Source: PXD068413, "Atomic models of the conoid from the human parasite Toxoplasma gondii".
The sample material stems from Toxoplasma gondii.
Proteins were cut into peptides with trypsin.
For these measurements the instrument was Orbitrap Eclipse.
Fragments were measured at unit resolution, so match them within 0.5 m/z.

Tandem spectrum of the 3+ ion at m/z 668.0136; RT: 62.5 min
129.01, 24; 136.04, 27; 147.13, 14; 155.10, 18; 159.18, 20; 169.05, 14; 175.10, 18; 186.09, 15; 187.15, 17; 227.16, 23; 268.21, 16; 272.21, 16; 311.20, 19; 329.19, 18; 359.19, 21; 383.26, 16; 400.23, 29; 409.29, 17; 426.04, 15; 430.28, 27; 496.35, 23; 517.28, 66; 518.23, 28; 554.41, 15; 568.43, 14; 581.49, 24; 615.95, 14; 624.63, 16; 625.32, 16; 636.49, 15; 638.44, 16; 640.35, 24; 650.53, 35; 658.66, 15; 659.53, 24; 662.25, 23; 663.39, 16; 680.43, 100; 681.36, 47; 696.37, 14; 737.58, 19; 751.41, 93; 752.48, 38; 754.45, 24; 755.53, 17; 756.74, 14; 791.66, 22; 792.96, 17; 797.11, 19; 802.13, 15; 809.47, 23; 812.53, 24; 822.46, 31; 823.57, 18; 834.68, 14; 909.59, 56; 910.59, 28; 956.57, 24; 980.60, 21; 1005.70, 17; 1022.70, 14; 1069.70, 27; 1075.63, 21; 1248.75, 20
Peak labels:
- 136.04: imm. Y
- 175.10: y1
- 187.15: a2
- 272.21: y2
- 311.20: b3-H2O
- 329.19: b3
- 359.19: y3
- 383.26: b4-NH3
- 400.23: b4
- 430.28: y4
- 517.28: y5
- 518.23: y5 iso1
- 568.43: b6
- 615.95: y12-H2O++
- 659.53: y13-H2O++
- 680.43: y6
- 681.36: y6 iso1
- 751.41: y7
- 752.48: y7 iso1
- 754.45: b8
- 802.13: y16++
- 822.46: y8
- 823.57: y8 iso1
- 909.59: y9
- 910.59: y9 iso1
- 980.60: b10
- 1022.70: y10
- 1075.63: b11-H2O
- 1248.75: y12
Matches:
- LTNAPAVSPELSAAYSASPR (prob. 99%)
Calculated monoisotopic mass: 2001.0167 Da | Precursor mass error: +1.1 ppm | Bonds covered: 14 of 19 | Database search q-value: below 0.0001 | Neutral mass: 2001.019 Da | Residues the ladder does not order: L1-N3, P5-A6, V7-S8, P9-E10